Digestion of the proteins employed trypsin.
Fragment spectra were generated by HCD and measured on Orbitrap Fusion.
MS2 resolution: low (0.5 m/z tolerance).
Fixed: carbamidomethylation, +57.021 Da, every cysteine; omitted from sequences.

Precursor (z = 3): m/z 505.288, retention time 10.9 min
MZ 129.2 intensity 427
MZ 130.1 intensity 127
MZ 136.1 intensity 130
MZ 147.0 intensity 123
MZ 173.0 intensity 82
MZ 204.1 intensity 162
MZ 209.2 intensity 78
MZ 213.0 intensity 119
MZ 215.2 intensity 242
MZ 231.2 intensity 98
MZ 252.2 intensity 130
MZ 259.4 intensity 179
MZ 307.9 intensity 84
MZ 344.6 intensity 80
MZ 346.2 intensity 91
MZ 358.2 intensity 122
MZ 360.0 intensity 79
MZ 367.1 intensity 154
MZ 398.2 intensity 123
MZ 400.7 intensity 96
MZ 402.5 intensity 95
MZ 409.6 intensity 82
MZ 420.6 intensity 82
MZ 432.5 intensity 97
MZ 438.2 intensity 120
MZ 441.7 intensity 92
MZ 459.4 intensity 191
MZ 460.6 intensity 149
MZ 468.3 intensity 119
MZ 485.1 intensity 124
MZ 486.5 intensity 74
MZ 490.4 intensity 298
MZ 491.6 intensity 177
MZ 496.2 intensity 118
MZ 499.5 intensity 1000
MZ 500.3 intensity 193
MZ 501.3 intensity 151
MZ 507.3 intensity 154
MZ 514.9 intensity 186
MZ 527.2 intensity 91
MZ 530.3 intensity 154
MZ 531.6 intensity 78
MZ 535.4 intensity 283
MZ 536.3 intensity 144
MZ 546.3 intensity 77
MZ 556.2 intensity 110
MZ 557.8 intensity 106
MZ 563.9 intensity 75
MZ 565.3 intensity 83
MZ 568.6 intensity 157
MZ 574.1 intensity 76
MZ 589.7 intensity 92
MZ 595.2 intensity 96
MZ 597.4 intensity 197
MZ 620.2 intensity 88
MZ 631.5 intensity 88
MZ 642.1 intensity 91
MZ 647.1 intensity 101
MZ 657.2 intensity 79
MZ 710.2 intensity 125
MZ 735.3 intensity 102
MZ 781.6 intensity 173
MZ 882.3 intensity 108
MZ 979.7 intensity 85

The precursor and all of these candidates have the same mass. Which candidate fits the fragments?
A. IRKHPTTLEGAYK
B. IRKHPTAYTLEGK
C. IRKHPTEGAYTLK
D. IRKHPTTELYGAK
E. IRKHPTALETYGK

Best fit: E

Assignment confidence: 99%
Fragment ions:
m/z 129.2: y1-H2O
m/z 136.1: Y immonium
m/z 147.0: y1
m/z 204.1: y2
m/z 252.2: b2-H2O
m/z 367.1: y3
m/z 398.2: b3
m/z 441.7: y8++
m/z 459.4: b8++
m/z 468.3: y4
m/z 490.4: y9++
m/z 499.5: precursor-H2O+++
m/z 535.4: b4
m/z 574.1: b10++
m/z 597.4: y5
m/z 710.2: y6
m/z 781.6: y7
m/z 882.3: y8
m/z 979.7: y9